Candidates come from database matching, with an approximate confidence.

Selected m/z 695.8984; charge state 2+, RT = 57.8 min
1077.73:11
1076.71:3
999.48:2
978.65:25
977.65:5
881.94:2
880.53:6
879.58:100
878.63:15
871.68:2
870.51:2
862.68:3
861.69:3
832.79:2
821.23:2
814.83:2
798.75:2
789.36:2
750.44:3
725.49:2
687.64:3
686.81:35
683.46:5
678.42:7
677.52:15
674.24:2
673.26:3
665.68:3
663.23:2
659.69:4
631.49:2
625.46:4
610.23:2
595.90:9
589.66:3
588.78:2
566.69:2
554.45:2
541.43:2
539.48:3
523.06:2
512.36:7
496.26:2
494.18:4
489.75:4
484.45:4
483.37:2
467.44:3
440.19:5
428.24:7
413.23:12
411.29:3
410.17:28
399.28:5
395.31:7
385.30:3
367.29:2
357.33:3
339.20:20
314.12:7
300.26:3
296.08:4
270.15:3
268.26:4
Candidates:
1) EAIVVPVYK(+8)NDK(+8) (confident, 99%)
Mods: a heavy SILAC label on K9 and a heavy SILAC label on K12
Elemental formula: C51[13C]12H103N11[15N]4O19
Theoretical neutral mass: 1389.7839 Da
Mass error: -1.2 ppm
Intensity explained: 53%
Bond coverage: 8 of 11
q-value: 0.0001
Source protein: D-alanine--D-alanyl carrier protein ligase (dltA, A6QFE3)
Residues: 408-419
Protein's organism: Staphylococcus aureus
Precursor neutral mass: 1389.782 Da
Marked peaks:
  270.15 y(2)
  367.29 y(3)-NH3
  385.30 a(4)
  395.31 b(4)-H2O
  413.23 b(4)
  484.45 a(5)
  512.36 b(5)
  539.48 y(9)(2+)
  595.90 y(10)(2+)
  631.49 y(11)(2+)
  683.46 y(5)
  686.81 p-H2O(2+)
  871.68 b(8)
  879.58 y(7)
  880.53 y(7) 13C
  978.65 y(8)
  1077.73 y(9)

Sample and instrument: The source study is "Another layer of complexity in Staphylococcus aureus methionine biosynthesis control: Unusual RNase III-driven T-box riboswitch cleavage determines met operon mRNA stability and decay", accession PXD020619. Organism of origin: Staphylococcus aureus subsp. aureus str. Newman. Peptides were produced with trypsin as the protease. Fragmentation technique: CID. Expect fragment mass errors of up to 0.5 m/z.